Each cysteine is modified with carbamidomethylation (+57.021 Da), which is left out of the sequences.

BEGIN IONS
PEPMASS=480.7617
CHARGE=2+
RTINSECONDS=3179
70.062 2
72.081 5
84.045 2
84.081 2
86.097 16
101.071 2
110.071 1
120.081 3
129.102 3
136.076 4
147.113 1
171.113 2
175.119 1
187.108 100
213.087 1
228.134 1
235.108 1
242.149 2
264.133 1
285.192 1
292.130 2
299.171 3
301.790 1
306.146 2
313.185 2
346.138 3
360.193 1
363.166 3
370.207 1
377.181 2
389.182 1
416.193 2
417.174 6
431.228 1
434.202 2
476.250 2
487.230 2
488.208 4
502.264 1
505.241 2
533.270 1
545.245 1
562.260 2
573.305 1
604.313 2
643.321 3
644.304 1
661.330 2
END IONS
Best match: QYAAAVGLPA
Probability: 99%
Could also be: none
Calculated monoisotopic mass: 959.5076 Da; Mass error: +1.3 ppm; Intensity explained: 84%; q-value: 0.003; Source protein: alpha-glucosidase (SMACR_08660, A0A8S8ZKC9); Location: 260-269
Peak assignments:
mz,ion
187.108,y2
292.130,b2
363.166,b3
434.202,b4
505.241,b5
604.313,b6
661.330,b7
346.138,b3-NH3
416.193,b4-H2O
417.174,b4-NH3
487.230,b5-H2O
643.321,b7-H2O
644.304,b7-NH3
101.071,a1
264.133,a2
171.113,internal AV
228.134,internal AVG
235.108,internal YA
242.149,internal AAV
299.171,internal AAVG
306.146,internal YAA
313.185,internal AAAV
377.181,internal YAAA
72.081,Imm-V
84.045,Imm-Q-NH3
86.097,Imm-L/I
136.076,Imm-Y

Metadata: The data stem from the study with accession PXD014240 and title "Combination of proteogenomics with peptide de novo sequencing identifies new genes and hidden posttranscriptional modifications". Sample source (organism): Sordaria macrospora. Sample conditions: strain: R19027 (wild type); genotype: wild type; genome: PRJNA391581; material: mycelium; time: 7 days; medium: BMM liquid medium; method: trypsin digestion, pH 8. enzyme=trypsin.